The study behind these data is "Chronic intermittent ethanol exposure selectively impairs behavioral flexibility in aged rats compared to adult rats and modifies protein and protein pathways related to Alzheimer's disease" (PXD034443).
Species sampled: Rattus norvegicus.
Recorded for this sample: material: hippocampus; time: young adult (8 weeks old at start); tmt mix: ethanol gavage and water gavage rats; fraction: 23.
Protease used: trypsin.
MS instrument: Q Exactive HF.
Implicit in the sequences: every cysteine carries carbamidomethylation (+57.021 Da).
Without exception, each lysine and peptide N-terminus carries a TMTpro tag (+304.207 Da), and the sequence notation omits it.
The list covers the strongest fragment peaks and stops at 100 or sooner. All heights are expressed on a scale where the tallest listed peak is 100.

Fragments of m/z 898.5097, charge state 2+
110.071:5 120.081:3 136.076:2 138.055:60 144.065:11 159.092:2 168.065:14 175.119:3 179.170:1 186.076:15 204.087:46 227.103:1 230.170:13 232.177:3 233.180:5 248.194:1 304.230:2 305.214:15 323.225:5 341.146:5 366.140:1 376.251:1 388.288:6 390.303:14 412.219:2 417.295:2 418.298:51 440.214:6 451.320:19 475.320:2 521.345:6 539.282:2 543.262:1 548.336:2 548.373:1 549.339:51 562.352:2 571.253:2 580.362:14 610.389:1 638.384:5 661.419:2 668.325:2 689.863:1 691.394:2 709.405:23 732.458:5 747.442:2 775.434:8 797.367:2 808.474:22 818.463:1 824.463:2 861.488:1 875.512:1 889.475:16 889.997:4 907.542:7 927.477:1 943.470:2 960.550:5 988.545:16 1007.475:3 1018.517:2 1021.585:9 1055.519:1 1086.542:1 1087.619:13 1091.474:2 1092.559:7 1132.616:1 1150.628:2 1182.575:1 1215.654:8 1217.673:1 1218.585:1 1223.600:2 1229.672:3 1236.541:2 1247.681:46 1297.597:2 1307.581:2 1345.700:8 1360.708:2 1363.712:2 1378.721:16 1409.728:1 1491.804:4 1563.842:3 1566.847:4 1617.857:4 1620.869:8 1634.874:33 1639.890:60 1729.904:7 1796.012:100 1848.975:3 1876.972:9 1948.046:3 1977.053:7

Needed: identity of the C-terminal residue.
That is lysine (K).

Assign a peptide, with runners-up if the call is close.
* LMPENVVEEK, probability 99%

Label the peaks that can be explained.
1796.012: precursor
418.298: b_1
549.339: b_2
1247.681: y_8
709.405: y_3
808.474: y_4
451.320: y_1
889.475: b_5
988.545: b_6
1378.721: y_9
305.214: intact tag
390.303: a_1
580.362: y_2
1087.619: b_7
1021.585: y_6
775.434: b_4
1345.700: b_9
907.542: y_5
521.345: a_2
440.214: internal-PENV
341.146: internal-PEN
960.550: a_6
889.997: precursor-NH3^2
1229.672: y_8-H2O
1150.628: y_7
691.394: y_3-H2O
1360.708: y_9-H2O
539.282: internal-PENVV
668.325: internal-PENVVE
747.442: a_4
562.352: y_2-H2O
861.488: a_5
1132.616: y_7-H2O
689.863: y_9^2

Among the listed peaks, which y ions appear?
y1, y2, y3, y4, y5, y6, y7, y8 and y9.